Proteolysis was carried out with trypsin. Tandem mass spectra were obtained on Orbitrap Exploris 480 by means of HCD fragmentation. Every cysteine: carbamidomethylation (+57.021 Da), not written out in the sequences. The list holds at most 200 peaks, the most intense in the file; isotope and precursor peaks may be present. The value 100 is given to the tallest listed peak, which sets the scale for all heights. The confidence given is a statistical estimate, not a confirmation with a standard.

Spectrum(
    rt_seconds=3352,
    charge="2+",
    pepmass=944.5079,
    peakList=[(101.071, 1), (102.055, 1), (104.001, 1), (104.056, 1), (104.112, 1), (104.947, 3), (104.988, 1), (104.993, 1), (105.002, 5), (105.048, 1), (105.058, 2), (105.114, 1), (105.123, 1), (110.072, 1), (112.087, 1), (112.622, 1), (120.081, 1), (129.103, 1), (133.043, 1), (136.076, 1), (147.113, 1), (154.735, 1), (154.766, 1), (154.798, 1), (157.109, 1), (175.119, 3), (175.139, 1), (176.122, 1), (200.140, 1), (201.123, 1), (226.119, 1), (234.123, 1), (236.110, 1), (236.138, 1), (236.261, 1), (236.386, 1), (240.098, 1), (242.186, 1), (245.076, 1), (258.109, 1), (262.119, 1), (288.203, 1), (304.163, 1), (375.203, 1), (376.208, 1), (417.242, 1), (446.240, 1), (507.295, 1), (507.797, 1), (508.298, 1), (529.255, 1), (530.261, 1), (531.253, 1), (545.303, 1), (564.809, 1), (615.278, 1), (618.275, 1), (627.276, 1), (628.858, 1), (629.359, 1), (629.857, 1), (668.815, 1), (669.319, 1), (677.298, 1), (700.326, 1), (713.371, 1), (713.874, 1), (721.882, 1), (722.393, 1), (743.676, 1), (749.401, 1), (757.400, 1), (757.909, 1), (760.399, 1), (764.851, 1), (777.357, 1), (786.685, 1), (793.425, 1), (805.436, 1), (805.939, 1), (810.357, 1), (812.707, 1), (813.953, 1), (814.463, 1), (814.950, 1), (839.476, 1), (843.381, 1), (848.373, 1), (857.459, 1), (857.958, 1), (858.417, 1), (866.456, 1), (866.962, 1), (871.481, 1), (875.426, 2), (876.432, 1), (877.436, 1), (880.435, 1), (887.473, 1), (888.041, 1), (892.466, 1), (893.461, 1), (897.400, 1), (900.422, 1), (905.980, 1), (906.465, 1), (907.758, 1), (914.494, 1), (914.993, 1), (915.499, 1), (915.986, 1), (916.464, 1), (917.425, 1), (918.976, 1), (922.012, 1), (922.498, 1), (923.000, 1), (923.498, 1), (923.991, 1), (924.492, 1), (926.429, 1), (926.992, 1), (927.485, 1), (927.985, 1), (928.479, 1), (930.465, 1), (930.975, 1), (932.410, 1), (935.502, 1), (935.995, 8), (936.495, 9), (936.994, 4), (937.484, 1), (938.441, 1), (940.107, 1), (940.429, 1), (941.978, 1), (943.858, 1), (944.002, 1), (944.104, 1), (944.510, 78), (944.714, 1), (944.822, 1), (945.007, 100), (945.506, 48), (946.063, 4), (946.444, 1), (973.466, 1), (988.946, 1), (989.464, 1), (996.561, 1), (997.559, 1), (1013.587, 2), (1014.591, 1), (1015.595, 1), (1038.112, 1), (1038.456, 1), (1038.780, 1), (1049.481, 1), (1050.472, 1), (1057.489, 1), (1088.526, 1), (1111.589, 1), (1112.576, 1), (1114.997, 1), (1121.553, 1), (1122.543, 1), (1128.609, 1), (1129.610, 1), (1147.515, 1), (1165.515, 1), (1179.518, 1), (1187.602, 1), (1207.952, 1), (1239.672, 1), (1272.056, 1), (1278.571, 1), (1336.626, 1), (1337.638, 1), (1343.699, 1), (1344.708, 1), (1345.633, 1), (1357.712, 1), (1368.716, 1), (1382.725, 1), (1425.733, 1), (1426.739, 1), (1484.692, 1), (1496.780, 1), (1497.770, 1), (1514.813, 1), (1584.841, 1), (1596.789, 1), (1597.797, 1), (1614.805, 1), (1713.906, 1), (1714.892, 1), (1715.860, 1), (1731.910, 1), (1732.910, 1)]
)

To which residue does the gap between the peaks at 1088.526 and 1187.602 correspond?
A residue mass of 99.068, that of valine (V), matches the observed gap of 99.076.

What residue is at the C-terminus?
Arginine, i.e. R.

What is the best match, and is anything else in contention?
NFLAGEKDNVVRQIER
Est. probability: 99%

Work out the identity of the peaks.
175.119 is y1; 304.163 is y2; 417.242 is y3; 545.303 is y4; 1013.587 is y8; 507.295 is y8++; 1128.609 is y9; 564.809 is y9++; 628.858 is y10++; 721.882 is y12++; 757.400 is y13++; 813.953 is y14++; 887.473 is y15++; 262.119 is b2; 375.203 is b3; 446.240 is b4; 760.399 is b7; 875.426 is b8; 989.464 is b9; 1088.526 is b10; 1187.602 is b11; 1343.699 is b12; 1584.841 is b14; 1713.906 is b15; 857.459 is b15++; 157.109 is y1-H2O; 996.561 is y8-NH3; 1111.589 is y9-NH3; 1239.672 is y10-NH3; 1368.716 is y11-NH3; 1425.733 is y12-NH3; 713.371 is y12-NH3++; 1496.780 is y13-NH3; 805.436 is y14-NH3++; 615.278 is b6-NH3; 234.123 is a2; 935.502 is parent-H2O++; 935.995 is parent-NH3++; 944.510 is parent++; 240.098 is internal-AGE-H2O; 258.109 is internal-AGE; 101.071 is immonium Q; 102.055 is immonium E; 112.087 is immonium R-NH3; 120.081 is immonium F; 176.122 is y1 iso1; 376.208 is b3 iso1; 507.797 is y8++ iso1; 508.298 is y8++ iso2; 629.359 is y10++ iso1; 629.857 is y10++ iso2; 713.874 is y12-NH3++ iso1; 805.939 is y14-NH3++ iso1; 857.958 is b15++ iso1; 876.432 is b8 iso1; 877.436 is b8 iso2; 936.495 is parent-NH3++ iso1; 936.994 is parent-NH3++ iso2; 945.007 is parent++ iso1; 945.506 is parent++ iso2; 997.559 is y8-NH3 iso1; 1014.591 is y8 iso1; 1015.595 is y8 iso2; 1129.610 is y9 iso1; 1344.708 is b12 iso1; 1426.739 is y12-NH3 iso1

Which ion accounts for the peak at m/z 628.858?
What appears at m/z 628.858 is y10++, namely the last 10 residues (KDNVVRQIER), charge 2+.